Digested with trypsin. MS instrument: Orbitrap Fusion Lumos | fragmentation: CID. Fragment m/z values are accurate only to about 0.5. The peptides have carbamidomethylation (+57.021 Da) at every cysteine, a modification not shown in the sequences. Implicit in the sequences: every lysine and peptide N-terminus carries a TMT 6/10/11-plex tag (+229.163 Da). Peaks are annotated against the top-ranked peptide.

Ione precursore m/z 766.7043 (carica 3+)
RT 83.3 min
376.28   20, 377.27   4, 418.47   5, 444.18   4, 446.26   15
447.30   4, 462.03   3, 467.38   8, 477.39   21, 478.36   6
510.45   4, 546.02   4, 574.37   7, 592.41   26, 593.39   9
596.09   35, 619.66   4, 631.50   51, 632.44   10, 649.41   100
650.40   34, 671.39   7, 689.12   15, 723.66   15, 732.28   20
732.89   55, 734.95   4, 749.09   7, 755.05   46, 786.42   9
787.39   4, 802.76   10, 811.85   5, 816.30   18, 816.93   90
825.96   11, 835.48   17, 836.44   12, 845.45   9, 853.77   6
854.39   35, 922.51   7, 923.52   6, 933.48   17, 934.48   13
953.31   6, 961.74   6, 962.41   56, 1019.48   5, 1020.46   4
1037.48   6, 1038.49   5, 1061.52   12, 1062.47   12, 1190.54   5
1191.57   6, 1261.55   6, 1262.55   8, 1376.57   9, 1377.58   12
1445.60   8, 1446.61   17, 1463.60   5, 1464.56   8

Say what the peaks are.
649.41 = y4, 962.41 = b15^2, 631.50 = b9^2, 596.09 = b8^2, 650.40 = y4 isotope, 592.41 = y3, 477.39 = y2, 732.28 = b11^2, 376.28 = y1, 816.30 = b12-H2O^2, 933.48 = b6, 835.48 = y5, 1446.61 = b11-NH3, 446.26 = b2, 689.12 = b10^2, 1061.52 = b7, 836.44 = y5 isotope, 593.39 = y3 isotope, 1376.57 = b10, 786.42 = b5, 1445.60 = b11-H2O, 922.51 = y6, 574.37 = y3-H2O, 671.39 = b4, 1037.48 = y7, 1261.55 = b9, 478.36 = y2 isotope, 1019.48 = y7-H2O, 1190.54 = b8, 1038.49 = y7 isotope, 1463.60 = b11, 447.30 = b2 isotope, 787.39 = b5 isotope, 377.27 = y1 isotope

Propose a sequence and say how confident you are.
#1 SEPQDFQEADSWGDTK	firm, 99%

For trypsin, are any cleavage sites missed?
None present.

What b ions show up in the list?
b2, b4, b5, b6, b7, b8, b9, b10, b11 and b15.